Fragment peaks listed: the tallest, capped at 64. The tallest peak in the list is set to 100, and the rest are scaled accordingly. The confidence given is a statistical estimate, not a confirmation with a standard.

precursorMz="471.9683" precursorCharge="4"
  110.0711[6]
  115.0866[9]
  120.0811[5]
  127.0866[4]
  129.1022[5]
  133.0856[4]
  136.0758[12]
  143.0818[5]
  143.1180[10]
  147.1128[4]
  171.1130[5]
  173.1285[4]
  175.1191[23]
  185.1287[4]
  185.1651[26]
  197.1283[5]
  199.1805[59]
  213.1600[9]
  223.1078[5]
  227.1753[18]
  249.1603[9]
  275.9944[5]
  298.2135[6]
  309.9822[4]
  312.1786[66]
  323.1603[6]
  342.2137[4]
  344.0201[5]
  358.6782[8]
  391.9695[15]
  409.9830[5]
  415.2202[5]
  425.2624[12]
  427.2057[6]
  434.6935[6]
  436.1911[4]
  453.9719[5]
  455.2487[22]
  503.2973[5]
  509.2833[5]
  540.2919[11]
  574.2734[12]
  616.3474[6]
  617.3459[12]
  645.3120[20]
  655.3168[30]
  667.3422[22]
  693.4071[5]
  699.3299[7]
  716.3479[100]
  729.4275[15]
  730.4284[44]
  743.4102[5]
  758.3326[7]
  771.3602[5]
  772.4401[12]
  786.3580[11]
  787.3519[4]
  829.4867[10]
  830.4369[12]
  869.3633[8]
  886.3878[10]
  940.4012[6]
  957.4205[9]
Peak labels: 175.1191 is y1; 312.1786 is y2; 425.2624 is y3; 540.2919 is y4; 655.3168 is y5; 786.3580 is y6; 143.0818 is b2; 787.3519 is b14^2+; 115.0866 is a2; 110.0711 is imm(H)
Likeliest peptide: AAQIREEDDAMDDLHR - 90%
Molecular formula: C75H121N25O30S; Protein match: Phosphate-specific transport system accessory protein PhoU homolog 2 (phoU2, P9WI95); Position in protein: 147-162; Observed mass: 1883.844 Da; Residues the ladder does not order: Q3-A10
Likely interfering peptide: LIAAFDHR/2 at m/z 471.76, with 227.1753 is b2; 298.2135 is b3; 427.2057 is y3; 574.2734 is y4; 645.3120 is y5; 716.3479 is y6

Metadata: The material is from Mycobacterium tuberculosis H37Rv. The peptides come from proteins digested with trypsin. MS instrument: Orbitrap Eclipse.